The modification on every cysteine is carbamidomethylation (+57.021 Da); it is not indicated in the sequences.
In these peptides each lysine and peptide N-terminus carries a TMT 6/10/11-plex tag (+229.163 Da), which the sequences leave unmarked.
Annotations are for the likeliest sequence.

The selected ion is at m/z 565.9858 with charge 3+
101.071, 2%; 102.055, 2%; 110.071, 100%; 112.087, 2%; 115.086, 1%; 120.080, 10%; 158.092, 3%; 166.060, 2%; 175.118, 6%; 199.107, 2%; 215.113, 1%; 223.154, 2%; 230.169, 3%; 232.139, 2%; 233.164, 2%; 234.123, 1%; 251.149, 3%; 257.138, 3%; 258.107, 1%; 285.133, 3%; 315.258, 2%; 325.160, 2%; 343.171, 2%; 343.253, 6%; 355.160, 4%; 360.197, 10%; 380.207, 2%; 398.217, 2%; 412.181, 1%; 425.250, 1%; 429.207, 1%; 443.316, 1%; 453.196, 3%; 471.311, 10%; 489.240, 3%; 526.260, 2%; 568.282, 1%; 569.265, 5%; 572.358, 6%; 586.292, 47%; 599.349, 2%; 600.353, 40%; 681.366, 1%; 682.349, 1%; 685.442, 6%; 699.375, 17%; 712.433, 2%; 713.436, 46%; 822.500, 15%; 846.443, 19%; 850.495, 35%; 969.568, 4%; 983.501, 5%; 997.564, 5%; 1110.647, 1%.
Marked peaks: y1 +R (175.12), y2 +G (232.14), y3 +Q (360.20), y4 +E (489.24), y5 +P (586.29), y6 +L (699.38), y7 +F (846.44), y8 +H (983.50), b1 +I (343.25), b2 +Q (471.31), b3 +E (600.35), b4 +L (713.44), b5 +H (850.50), b6 +F (997.56), b7 +L (1110.65), y1-NH3 (158.09), y2-NH3 (215.11), y3-NH3 (343.17), y5-H2O (568.28), y5-NH3 (569.27), y5-NH3^2 (285.13), y6-H2O (681.37), y6-NH3 (682.35), a1 (315.26), a2 (443.32), a3 (572.36), a4 (685.44), a5 (822.50), a6 (969.57), internal LH-CO (223.15), internal LH (251.15), internal QE (258.11), internal PEQ (355.16), internal LHF (398.22), internal PEQG (412.18), imm. Q (101.07), imm. E (102.06), imm. H (110.07), imm. R-NH3 (112.09), imm. F (120.08), cleaved tag (230.17)
Best candidate: IQELHFLPEQGR 99%
Modified residues: only the fixed ones
Chemical formula: C74[13C]4H123N20[15N]O21
Error: +2.9 ppm
Explained intensity: 94%
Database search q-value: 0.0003
Source protein: Lethal giant larvae homologue 2 domain-containing protein (NEMVEDRAFT_v1g85009, A7RKR7)
Species: Nematostella vectensis
Measured neutral mass: 1694.936 Da

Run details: Taxonomy: Nematostella vectensis. Sample details: material: decellularized mesoglea (extracellular matrix). Enzyme: trypsin. What were the spectra measured on? Q Exactive.